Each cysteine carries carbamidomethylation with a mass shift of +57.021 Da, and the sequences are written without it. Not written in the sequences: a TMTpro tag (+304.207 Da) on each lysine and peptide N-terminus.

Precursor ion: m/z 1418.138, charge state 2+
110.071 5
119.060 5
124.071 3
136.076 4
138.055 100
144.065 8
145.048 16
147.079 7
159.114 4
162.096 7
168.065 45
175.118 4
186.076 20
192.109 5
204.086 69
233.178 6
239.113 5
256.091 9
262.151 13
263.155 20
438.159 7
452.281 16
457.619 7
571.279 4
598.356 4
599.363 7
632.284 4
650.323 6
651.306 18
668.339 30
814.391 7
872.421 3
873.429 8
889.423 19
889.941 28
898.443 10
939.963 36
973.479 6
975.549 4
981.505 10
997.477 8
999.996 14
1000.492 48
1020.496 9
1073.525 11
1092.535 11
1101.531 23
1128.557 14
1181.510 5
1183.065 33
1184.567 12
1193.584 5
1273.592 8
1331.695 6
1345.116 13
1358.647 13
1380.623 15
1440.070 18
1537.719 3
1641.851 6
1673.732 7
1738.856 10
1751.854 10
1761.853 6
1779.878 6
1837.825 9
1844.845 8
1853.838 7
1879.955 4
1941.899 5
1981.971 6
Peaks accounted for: 138.055 HexNAc fragment oxonium, 144.065 HexNAc fragment oxonium, 168.065 HexNAc-2H2O oxonium, 175.118 y1, 186.076 HexNAc-H2O oxonium, 204.086 HexNAc oxonium, 262.151 y2, 452.281 b1, 571.279 y5, 650.323 y6-H2O, 651.306 y6-NH3, 668.339 y6, 872.421 y8, 898.443 Y0^2, 973.479 y9, 981.505 b6, 999.996 Y1^2, 1101.531 y10, 1128.557 b7
Putative peptide: FENQTGFPPPDSR plus an N-glycan near 1038 Da; its composition is open, taking the precursor as the M+1 isotope peak - probable
Neutral mass: 2834.261 Da

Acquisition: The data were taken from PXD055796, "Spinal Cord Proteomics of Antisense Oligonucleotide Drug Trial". The biological source of the sample is Homo sapiens. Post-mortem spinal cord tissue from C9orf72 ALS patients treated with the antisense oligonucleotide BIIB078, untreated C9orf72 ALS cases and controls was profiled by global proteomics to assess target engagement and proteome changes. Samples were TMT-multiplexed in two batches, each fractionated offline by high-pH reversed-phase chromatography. Conditions of this sample: run type: fraction series; material: spinal cord tissue; extract: high-pH reversed-phase peptide fraction; fraction: 56. The protease here was trypsin. Fragmentation was carried out by HCD, with Orbitrap Astral as the instrument.